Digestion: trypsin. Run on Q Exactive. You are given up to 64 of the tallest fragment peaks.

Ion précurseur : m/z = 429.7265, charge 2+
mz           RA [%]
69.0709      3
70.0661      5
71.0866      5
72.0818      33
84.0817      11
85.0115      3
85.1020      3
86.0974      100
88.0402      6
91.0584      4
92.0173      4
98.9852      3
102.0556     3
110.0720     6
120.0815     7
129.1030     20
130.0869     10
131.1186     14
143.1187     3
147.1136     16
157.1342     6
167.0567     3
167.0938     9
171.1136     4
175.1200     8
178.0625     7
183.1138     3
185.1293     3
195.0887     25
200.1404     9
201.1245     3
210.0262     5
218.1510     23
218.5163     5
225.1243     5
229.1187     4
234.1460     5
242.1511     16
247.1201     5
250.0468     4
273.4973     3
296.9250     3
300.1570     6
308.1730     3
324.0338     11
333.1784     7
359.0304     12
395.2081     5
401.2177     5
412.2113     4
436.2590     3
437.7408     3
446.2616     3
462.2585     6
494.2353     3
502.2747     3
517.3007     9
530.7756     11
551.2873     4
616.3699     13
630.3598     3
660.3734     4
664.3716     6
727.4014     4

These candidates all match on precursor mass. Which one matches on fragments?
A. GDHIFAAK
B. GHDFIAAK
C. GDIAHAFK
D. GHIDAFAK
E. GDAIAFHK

Answer: D, GHIDAFAK.

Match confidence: high, 99%
Peak identities: immonium L/I (86.0974), b2 (195.0887), y2 (218.1510), y1-H2O (129.1030), y1 (147.1136), immonium K-NH3 (84.0817), y1-NH3 (130.0869), y2-H2O (200.1404), a2 (167.0938), immonium F (120.0815), immonium D (88.0402), y6 (664.3716), immonium H (110.0720), internal-IDA (300.1570), y7++ (401.2177), internal-ID (229.1187), y5 (551.2873), y2-NH3 (201.1245), y4 (436.2590), b3 (308.1730), b5 (494.2353)
Looks chimeric with: IQVAIDAK/2 at m/z 429.26, with b2 (242.1511), y3 (333.1784), y4 (446.2616), y5 (517.3007), y6 (616.3699)